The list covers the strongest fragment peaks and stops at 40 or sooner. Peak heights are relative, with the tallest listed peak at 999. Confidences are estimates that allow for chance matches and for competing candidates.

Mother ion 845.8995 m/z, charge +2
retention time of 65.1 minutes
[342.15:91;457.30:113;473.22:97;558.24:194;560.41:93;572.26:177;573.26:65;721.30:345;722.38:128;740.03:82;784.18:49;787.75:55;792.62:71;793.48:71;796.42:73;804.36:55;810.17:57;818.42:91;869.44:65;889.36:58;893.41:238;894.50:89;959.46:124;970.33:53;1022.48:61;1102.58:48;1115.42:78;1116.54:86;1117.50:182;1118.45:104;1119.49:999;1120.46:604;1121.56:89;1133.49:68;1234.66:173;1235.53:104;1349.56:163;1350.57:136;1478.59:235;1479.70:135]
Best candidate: VLEDDPEATYTTSGGK(+8)
Confidence in the match: 0.99
Other possibilities: none found
PTMs: a heavy SILAC label on K16
Chemical formula: C65[13C]6H111N15[15N]2O30
Mass error: +1.2 ppm
Explained intensity: 76%
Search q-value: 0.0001
Protein: Ephrin type-A receptor 2 (EPHA2, P29317)
Protein positions: 763-778
Fragment annotation:
m/z 1119.49: y11
m/z 1120.46: y11+i
m/z 721.30: y7
m/z 893.41: y9
m/z 1478.59: y14
m/z 558.24: y6
m/z 572.26: b5
m/z 1234.66: y12 or b11
m/z 1349.56: y13
m/z 1350.57: y13+i
m/z 722.38: y7+i
m/z 457.30: y5 or b4
m/z 560.41: y11²⁺
m/z 342.15: b3
m/z 894.50: y9+i
m/z 740.03: y14²⁺
m/z 1115.42: b10-H2O
m/z 796.42: y15²⁺
m/z 1133.49: b10
m/z 869.44: b8
m/z 573.26: b5+i
m/z 1022.48: y10
m/z 804.36: y8-H2O
m/z 970.33: b9
m/z 1102.58: y11-NH3

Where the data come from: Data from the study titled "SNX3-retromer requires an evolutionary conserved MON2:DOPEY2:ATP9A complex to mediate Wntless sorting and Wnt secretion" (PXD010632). The sample originates from Homo sapiens. The sample was digested using trypsin. The instrument was LTQ Orbitrap Velos, and the fragmentation method was CID. Low-resolution MS/MS; allow 0.5 m/z on fragment masses.